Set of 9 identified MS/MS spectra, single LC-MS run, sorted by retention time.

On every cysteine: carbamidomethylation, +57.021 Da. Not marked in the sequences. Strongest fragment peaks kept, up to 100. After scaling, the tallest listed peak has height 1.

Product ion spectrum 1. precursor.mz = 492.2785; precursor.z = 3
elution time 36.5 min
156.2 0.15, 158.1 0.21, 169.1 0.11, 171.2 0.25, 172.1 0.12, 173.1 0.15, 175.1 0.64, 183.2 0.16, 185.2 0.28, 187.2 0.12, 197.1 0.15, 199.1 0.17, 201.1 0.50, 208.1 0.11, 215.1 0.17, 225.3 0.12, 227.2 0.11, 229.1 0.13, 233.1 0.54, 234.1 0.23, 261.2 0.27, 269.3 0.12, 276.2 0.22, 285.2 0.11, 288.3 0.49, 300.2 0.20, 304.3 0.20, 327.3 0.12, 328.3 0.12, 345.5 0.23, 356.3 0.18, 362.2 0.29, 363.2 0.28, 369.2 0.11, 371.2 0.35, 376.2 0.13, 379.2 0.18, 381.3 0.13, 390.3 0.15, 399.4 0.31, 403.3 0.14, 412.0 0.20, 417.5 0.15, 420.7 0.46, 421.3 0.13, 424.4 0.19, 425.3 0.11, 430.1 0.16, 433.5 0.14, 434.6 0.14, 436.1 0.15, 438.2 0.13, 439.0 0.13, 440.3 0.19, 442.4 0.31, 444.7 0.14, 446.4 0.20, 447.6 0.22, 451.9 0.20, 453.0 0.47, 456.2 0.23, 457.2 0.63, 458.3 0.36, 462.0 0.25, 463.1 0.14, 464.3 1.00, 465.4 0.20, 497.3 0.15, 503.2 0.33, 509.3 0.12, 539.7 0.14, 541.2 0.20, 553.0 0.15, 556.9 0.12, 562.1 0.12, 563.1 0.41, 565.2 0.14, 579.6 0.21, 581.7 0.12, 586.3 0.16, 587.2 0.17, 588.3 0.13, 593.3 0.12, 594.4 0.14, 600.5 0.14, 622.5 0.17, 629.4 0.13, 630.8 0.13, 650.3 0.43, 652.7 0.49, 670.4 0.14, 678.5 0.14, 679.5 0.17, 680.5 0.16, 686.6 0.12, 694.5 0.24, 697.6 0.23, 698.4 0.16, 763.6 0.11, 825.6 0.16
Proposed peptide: GIEAVGGKLSVTSTR
Confidence: 0.99
Could also be: -
Precursor error: -1.0 ppm
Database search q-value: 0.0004
Fragment matches:
| m/z | ion |
|---|---|
| 171.2 | b2 |
| 175.1 | y1 |
| 276.2 | y2 |
| 300.2 | b3 |
| 363.2 | y3 |
| 371.2 | b4 |
| 446.4 | y8(2+) |
| 457.2 | b10(2+) |
| 464.3 | y4 |
| 465.4 | y4 isotope |
| 503.2 | y10(2+) |
| 509.3 | b6-H2O |
| 553.0 | y11(2+) |
| 556.9 | b12(2+) |
| 563.1 | y5 |
| 600.5 | b13(2+) |
| 650.3 | y6 |
| 652.7 | y13(2+) |

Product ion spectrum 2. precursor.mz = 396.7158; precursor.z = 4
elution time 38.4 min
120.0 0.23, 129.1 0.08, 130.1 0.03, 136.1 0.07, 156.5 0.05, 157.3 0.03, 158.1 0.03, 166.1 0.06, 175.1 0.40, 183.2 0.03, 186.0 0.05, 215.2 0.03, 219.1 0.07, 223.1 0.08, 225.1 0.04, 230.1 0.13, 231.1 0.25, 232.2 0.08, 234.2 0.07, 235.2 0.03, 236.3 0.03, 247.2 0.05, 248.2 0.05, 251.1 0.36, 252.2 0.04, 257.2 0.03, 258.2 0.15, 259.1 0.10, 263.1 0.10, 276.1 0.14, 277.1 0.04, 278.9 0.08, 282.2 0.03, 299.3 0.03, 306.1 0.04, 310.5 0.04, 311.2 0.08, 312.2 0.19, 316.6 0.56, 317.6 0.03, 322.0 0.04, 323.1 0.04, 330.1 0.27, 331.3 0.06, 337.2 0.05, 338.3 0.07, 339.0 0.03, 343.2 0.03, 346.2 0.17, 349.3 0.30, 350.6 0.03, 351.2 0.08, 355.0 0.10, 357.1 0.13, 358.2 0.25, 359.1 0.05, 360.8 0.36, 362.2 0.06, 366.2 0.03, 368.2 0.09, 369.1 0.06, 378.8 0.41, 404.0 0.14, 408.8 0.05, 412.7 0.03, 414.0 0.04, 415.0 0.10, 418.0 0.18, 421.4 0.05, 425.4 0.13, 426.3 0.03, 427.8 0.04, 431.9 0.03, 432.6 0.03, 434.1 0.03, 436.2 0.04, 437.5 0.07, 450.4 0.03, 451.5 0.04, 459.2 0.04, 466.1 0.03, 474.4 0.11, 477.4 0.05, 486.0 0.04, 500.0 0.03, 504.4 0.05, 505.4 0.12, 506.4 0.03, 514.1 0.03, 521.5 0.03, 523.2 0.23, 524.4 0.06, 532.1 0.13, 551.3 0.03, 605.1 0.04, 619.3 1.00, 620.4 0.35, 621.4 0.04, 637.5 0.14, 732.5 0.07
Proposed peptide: QFVFDLHSGKLHR
Confidence: 0.99
Could also be: -
Precursor error: -1.7 ppm
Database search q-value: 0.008
Fragment matches:
| m/z | ion |
|---|---|
| 120.0 | immonium F |
| 175.1 | y1 |
| 258.2 | b2-H2O |
| 276.1 | b2 |
| 312.2 | y2 |
| 316.6 | y8(3+) |
| 349.3 | y6(2+) |
| 355.0 | y9(3+) |
| 357.1 | b3-H2O |
| 358.2 | b3-NH3 |
| 359.1 | b3-NH3 isotope |
| 404.0 | y10(3+) |
| 418.0 | y7(2+) |
| 425.4 | y3 |
| 426.3 | y3 isotope |
| 474.4 | y8(2+) |
| 532.1 | y9(2+) |
| 619.3 | b5-H2O |
| 620.4 | b5-H2O isotope |

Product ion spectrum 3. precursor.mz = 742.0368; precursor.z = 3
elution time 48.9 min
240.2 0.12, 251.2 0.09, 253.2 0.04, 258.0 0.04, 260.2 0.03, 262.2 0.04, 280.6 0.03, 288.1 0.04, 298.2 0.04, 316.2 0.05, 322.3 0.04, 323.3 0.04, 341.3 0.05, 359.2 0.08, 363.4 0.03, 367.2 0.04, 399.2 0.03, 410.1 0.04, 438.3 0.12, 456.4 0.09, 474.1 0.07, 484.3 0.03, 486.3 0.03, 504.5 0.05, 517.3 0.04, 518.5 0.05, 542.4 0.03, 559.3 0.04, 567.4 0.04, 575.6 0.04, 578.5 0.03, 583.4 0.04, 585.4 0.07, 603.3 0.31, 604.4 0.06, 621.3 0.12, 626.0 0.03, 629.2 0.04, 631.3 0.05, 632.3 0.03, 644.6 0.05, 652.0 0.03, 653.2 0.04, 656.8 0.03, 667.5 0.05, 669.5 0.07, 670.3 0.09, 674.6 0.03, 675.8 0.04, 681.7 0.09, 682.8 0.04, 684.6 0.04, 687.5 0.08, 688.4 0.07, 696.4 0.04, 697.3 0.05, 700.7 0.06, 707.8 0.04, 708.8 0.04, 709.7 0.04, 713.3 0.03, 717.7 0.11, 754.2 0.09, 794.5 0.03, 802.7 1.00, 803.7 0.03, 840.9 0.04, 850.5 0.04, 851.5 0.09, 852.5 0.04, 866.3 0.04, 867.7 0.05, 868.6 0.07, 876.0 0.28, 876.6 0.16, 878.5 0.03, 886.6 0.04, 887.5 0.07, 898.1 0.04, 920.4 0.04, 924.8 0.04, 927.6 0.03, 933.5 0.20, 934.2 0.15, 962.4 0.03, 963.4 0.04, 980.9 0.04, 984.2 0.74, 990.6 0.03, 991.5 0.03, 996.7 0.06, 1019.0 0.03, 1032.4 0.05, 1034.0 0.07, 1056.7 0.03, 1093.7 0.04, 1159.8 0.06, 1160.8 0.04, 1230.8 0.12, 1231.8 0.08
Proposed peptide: GTVTDFPGFNERADAETLRK
Confidence: 0.99
Could also be: -
Precursor error: -1.5 ppm
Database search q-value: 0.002
Fragment matches:
| m/z | ion |
|---|---|
| 240.2 | b3-H2O |
| 359.2 | b4 |
| 456.4 | b5-H2O |
| 517.3 | y4 |
| 603.3 | b6-H2O |
| 604.4 | b6-H2O isotope |
| 621.3 | b6 |
| 717.7 | y6 or y19-NH3(3+) |
| 754.2 | y13(2+) or b14(2+) |
| 802.7 | y14(2+) |
| 876.0 | y15(2+) |
| 933.5 | y16(2+) |
| 984.2 | y17(2+) |

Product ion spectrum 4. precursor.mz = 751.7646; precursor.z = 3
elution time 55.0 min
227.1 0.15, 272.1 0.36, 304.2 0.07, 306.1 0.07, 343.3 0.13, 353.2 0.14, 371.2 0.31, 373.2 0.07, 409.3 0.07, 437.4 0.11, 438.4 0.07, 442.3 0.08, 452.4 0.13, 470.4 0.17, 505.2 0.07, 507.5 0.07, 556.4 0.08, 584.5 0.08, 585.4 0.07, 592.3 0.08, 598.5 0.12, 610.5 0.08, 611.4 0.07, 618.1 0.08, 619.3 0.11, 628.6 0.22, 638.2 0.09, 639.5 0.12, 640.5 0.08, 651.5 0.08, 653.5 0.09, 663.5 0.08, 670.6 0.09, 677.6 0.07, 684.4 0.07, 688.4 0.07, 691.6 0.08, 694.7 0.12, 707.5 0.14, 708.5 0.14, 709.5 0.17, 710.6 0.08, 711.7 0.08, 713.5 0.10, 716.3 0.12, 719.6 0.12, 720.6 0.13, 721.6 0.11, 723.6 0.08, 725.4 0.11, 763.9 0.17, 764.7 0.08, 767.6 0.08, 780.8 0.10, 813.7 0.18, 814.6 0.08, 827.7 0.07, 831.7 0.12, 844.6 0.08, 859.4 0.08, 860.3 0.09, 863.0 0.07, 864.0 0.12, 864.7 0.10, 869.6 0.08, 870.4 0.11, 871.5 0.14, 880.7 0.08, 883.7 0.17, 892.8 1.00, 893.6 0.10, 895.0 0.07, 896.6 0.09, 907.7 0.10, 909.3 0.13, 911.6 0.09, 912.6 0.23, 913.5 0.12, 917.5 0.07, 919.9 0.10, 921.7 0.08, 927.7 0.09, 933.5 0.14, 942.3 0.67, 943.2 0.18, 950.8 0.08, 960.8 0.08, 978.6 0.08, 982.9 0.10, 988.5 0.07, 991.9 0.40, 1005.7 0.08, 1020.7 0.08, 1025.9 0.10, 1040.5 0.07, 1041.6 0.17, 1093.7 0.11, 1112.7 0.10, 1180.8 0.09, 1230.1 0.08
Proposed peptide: TAVVVGTVTDDVRVQEVPKLK
Confidence: 0.99
Could also be: -
Precursor error: -0.9 ppm
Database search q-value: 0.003
Fragment matches:
| m/z | ion |
|---|---|
| 272.1 | b3 |
| 353.2 | b4-H2O |
| 371.2 | b4 |
| 470.4 | b5 |
| 584.5 | y5 |
| 598.5 | y10(2+) |
| 713.5 | y6 or y12(2+) |
| 763.9 | y13(2+) |
| 813.7 | y14(2+) |
| 864.0 | y15(2+) |
| 892.8 | y16(2+) |
| 942.3 | y17(2+) |
| 988.5 | b19-H2O(2+) |
| 991.9 | y18(2+) |
| 1040.5 | b11-H2O |

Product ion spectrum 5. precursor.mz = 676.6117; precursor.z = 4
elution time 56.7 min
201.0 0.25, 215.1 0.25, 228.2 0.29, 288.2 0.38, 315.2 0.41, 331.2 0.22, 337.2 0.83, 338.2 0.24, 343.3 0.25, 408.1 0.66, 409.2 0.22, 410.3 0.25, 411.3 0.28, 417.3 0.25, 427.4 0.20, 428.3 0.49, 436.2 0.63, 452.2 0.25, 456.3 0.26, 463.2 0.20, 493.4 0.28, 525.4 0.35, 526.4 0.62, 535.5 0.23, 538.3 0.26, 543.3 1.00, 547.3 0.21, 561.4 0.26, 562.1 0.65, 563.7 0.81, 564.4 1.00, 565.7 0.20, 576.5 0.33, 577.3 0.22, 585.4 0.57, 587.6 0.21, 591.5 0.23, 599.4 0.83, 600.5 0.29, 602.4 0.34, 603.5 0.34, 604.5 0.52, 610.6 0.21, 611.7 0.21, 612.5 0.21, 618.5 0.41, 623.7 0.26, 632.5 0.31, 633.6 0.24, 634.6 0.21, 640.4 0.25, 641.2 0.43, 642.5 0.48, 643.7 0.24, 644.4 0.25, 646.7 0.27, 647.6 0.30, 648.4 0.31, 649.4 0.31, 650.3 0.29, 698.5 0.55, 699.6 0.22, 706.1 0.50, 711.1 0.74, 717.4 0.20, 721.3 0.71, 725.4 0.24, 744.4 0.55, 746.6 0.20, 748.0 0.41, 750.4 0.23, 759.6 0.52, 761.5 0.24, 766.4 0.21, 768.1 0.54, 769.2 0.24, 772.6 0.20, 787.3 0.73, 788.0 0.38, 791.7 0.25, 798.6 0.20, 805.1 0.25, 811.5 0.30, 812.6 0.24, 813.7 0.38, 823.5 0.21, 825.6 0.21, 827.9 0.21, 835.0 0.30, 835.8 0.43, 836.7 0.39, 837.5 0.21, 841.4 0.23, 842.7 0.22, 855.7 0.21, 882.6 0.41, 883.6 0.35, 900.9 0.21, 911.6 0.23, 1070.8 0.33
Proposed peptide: SLNLDPSKTNVNGGAIALGHPLAGSGSR
Confidence: 0.99
Could also be: -
Precursor error: +2.8 ppm
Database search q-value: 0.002
Fragment matches:
| m/z | ion |
|---|---|
| 315.2 | b3 |
| 410.3 | b4-H2O |
| 428.3 | b4 or b8(2+) |
| 463.2 | y5 |
| 543.3 | b5 |
| 585.4 | b11(2+) |
| 640.4 | b6 |
| 642.5 | b12(2+) |
| 711.1 | y16(2+) |
| 721.3 | y23(3+) |
| 744.4 | y8 |
| 748.0 | b23(3+) |
| 768.1 | y17(2+) |
| 791.7 | b16(2+) |
| 855.7 | b8 |

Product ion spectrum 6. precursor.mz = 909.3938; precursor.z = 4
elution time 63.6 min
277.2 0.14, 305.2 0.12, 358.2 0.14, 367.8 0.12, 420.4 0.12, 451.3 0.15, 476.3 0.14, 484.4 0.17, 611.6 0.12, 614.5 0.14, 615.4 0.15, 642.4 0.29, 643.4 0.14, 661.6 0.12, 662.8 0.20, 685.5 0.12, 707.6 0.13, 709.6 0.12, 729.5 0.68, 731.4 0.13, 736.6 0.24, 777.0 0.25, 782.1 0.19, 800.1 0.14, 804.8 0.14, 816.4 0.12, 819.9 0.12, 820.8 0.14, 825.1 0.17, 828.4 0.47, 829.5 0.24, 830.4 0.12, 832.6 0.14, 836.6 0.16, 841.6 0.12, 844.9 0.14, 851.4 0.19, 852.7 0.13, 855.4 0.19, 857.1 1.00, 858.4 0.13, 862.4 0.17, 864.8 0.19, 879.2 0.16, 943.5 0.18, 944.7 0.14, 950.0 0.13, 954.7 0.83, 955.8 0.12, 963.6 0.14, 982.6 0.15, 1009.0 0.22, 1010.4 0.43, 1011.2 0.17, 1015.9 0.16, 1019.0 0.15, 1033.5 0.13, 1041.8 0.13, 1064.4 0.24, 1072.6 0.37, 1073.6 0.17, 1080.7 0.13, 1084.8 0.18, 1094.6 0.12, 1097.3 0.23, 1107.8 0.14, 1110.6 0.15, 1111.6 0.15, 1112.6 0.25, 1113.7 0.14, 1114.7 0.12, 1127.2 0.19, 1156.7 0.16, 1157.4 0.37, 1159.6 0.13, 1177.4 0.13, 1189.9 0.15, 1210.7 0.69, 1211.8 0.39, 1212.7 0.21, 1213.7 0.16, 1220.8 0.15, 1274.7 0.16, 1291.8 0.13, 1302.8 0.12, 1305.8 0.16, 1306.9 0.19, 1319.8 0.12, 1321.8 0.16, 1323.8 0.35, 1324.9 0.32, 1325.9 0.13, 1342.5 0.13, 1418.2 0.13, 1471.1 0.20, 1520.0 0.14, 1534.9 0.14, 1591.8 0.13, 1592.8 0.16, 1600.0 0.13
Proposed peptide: FLDEHPGGEEVLM[Oxidation]EQAGGDATESFEDVGHSSDAR
Confidence: 0.90
Could also be: -
Precursor error: +0.6 ppm
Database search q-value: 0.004
Fragment matches:
| m/z | ion |
|---|---|
| 642.4 | b5 |
| 643.4 | b5 isotope |
| 729.5 | y7 |
| 828.4 | y8 |
| 829.5 | y8 isotope |
| 943.5 | y9 |
| 954.7 | y19(2+) |
| 982.6 | b9 |
| 1072.6 | y10 |
| 1073.6 | y10 isotope |
| 1210.7 | b11 |
| 1211.8 | b11 isotope |
| 1306.9 | y12 |
| 1323.8 | b12 |
| 1324.9 | b12 isotope |

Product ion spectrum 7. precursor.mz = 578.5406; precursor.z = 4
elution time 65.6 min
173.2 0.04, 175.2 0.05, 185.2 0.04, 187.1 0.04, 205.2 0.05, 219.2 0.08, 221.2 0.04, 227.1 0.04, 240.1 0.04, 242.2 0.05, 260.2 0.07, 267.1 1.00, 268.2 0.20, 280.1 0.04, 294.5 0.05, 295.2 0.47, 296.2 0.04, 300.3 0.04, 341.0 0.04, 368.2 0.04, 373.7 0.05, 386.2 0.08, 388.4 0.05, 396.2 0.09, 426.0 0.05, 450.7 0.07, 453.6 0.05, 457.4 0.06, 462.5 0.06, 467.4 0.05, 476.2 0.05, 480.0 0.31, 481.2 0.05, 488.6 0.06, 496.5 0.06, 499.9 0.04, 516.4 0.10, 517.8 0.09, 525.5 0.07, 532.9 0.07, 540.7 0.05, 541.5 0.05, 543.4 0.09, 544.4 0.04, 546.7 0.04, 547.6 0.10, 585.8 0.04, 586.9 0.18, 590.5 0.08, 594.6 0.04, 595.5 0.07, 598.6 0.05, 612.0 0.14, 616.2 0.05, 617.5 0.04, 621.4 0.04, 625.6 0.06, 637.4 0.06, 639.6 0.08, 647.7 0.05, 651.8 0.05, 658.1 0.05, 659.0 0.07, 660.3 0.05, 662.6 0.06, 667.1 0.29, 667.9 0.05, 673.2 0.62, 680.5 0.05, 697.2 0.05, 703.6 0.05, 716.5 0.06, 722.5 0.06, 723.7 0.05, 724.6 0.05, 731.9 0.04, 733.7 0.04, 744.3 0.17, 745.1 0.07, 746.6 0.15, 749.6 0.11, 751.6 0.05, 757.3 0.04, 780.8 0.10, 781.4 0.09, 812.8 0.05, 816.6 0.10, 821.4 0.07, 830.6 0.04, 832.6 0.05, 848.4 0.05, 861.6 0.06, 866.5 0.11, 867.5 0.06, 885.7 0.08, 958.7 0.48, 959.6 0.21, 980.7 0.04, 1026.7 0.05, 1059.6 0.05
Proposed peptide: FFTFHADICTLPDTEKQIK
Confidence: 0.99
Could also be: -
Precursor error: -0.9 ppm
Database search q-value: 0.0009
Fragment matches:
| m/z | ion |
|---|---|
| 267.1 | a2 |
| 295.2 | b2 |
| 388.4 | y3 |
| 396.2 | b3 |
| 480.0 | y8(2+) |
| 516.4 | y4 |
| 543.4 | b4 |
| 544.4 | b4 isotope |
| 586.9 | y10(2+) |
| 612.0 | b10-H2O(2+) |
| 667.1 | y11(2+) |
| 673.2 | y17(3+) |
| 680.5 | b5 |
| 746.6 | y6 |
| 751.6 | b6 |
| 780.8 | y13(2+) |
| 816.6 | y14(2+) |
| 861.6 | y7 |
| 866.5 | b7 |
| 867.5 | b7 isotope |
| 958.7 | y8 or y16(2+) |

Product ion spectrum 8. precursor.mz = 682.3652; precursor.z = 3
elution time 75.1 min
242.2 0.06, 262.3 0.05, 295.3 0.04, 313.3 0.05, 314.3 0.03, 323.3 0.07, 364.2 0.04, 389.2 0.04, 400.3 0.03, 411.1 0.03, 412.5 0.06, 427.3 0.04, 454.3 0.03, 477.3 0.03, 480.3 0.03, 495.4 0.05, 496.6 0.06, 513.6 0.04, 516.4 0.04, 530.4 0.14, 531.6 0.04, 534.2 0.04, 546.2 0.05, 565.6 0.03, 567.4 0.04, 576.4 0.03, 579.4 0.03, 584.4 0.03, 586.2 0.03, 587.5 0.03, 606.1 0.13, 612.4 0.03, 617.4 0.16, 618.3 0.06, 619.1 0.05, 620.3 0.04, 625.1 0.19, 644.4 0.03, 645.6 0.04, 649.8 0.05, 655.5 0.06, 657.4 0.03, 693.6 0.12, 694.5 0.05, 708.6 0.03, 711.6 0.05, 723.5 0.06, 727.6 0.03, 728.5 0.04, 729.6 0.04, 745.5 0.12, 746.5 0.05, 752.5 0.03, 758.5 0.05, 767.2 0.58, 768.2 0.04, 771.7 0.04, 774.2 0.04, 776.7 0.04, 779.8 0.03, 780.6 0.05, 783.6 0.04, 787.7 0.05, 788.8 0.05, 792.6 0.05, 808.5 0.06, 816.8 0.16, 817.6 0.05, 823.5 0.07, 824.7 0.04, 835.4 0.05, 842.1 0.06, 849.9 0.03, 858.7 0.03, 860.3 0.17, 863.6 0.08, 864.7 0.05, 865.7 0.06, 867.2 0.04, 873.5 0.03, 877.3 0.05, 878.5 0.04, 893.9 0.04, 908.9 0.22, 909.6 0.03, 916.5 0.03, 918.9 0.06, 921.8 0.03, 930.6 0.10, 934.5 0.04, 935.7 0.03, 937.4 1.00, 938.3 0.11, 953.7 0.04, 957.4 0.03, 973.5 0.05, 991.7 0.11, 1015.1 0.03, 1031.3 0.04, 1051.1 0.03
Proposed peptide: TAGPSVSELIVQAVSSSKER
Confidence: 0.99
Could also be: -
Precursor error: -3.1 ppm
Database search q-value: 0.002
Fragment matches:
| m/z | ion |
|---|---|
| 625.1 | y18(3+) |
| 693.6 | y6 |
| 694.5 | y6 isotope |
| 729.6 | b8 |
| 767.2 | y14(2+) |
| 792.6 | y7 |
| 816.8 | y15(2+) |
| 860.3 | y16(2+) |
| 863.6 | y8 |
| 864.7 | y8 isotope |
| 908.9 | y17(2+) |
| 937.4 | y18(2+) |
| 991.7 | y9 |

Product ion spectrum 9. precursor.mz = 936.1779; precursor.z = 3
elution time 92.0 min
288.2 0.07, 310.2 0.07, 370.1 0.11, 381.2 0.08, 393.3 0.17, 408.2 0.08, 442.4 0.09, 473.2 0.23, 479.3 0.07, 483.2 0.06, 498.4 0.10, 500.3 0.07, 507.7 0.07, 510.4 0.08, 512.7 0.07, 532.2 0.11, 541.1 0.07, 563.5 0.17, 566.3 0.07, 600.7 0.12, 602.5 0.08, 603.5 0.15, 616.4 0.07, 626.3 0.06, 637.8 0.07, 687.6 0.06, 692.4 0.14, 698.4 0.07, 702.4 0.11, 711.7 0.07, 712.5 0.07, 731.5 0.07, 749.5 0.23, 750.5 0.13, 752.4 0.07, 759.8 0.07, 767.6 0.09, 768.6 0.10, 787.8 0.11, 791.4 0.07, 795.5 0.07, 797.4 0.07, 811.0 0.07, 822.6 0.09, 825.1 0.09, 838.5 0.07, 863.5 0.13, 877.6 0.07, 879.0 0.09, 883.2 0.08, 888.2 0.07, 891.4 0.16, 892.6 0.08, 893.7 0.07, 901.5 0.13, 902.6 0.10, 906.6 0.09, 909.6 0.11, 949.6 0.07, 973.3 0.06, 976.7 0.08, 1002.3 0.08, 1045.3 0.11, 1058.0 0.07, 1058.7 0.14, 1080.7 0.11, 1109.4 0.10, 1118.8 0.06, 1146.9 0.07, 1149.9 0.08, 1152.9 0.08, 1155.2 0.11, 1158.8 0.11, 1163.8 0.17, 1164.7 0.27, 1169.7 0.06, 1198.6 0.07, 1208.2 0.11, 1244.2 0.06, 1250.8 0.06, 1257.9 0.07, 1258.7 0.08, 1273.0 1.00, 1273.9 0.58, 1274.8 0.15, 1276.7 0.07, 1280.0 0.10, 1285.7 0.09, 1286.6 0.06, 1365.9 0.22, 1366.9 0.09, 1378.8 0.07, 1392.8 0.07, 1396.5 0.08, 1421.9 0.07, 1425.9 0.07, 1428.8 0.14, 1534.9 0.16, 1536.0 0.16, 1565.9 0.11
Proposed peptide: GTGKWTAISALEYGVPVTLIGEAVFAR
Confidence: 0.90
Could also be: -
Precursor error: +1.9 ppm
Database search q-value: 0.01
Fragment matches:
| m/z | ion |
|---|---|
| 393.3 | y3 |
| 563.5 | y5 |
| 692.4 | y6 |
| 702.4 | b7 |
| 731.5 | y7-H2O |
| 749.5 | y7 |
| 750.5 | y7 isotope |
| 797.4 | b8-H2O |
| 973.3 | b19(2+) |
| 1273.0 | y12 |
| 1273.9 | y12 isotope |
| 1378.8 | b13 |
| 1428.8 | y14 |
| 1534.9 | b15 |
| 1536.0 | b15 isotope |

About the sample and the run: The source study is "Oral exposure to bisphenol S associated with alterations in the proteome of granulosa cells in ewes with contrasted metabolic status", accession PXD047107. In terms of species, the sample is from Ovis aries. Conditions of this sample: strain: Ile-de-France; material: granulosa cells from preovulatory follicles; fraction: gel band 3. Proteolytic enzyme: trypsin. Run on LTQ Orbitrap Velos. Fragment m/z values are accurate only to about 0.5.